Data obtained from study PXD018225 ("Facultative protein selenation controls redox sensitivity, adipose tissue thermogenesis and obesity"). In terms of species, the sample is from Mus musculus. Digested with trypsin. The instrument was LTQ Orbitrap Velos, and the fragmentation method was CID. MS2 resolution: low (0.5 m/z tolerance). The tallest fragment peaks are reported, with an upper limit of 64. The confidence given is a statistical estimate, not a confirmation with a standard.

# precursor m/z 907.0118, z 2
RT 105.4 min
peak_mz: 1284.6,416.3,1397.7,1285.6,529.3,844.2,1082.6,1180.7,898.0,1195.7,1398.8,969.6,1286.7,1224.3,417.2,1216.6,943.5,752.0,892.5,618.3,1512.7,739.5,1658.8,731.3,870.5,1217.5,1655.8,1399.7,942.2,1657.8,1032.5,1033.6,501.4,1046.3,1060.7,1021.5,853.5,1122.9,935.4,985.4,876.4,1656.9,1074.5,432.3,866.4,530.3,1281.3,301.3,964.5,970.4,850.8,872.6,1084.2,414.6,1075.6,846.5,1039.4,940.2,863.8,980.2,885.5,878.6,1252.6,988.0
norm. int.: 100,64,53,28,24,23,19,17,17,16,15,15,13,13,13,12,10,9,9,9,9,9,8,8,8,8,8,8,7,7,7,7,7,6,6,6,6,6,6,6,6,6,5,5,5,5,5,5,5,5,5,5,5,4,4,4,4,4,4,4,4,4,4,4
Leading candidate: [TMT6plex]-ADIPLMVIIGEQER (prob. 0.99)
Mods: a TMT 6/10/11-plex tag on the N-terminus
Chemical formula: C77[13C]4H138N19[15N]O24S
Calculated mass: 1812.0018 Da
Error: +4.0 ppm
Share of listed intensity explained: 65%
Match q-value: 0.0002
Protein: Histidine--tRNA ligase, mitochondrial (Hars2, Q99KK9)
Location: 458-471
What each peak is:
* 1284.6 = y(11)
* 416.3 = b(2)
* 1397.7 = y(12)
* 1285.6 = y(11)+i
* 529.3 = b(3)
* 844.2 = y(7)
* 1082.6 = b(8)
* 898.0 = parent-H2O^2
* 1195.7 = b(9)
* 1398.8 = y(12)+i
* 969.6 = b(7)
* 417.2 = b(2)+i
* 943.5 = y(8)
* 618.3 = y(5)
* 1512.7 = y(13)
* 739.5 = b(5)
* 731.3 = y(6)
* 870.5 = b(6)
* 501.4 = a(3)
* 1074.5 = y(9)
* 432.3 = y(3)
* 530.3 = b(3)+i
* 301.3 = b(1)
* 970.4 = b(7)+i
* 1075.6 = y(9)+i
* 1252.6 = b(10)